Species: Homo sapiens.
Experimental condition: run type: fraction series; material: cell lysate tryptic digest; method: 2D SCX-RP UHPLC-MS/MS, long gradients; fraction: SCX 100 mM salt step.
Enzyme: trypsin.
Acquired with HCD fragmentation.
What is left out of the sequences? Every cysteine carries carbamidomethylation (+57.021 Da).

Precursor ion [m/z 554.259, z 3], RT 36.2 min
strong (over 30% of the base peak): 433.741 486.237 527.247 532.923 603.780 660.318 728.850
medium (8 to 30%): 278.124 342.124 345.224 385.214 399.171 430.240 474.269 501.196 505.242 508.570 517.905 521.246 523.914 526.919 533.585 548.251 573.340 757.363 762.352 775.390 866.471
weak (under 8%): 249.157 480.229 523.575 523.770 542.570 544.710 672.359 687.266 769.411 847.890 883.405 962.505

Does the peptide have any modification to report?
Reportable modification: yes; oxidation on M1.

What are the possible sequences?
M[Oxidation]GHLCRDDSVEGLR (0.99)

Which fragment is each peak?
- b3-CH4SO+, 278.124
- b3+, 342.124
- y3+, 345.224
- y4+, 474.269
- y12+++, 486.237
- b8++, 501.196
- y13+++, 505.242
- y9++, 523.770
- parent-CH4SO+++, 532.923
- b9++, 544.710
- parent-H2O+++, 548.251
- y5+, 573.340
- y10++, 603.780
- y11++, 660.318
- y12++, 728.850
- y13++, 757.363
- y7+, 775.390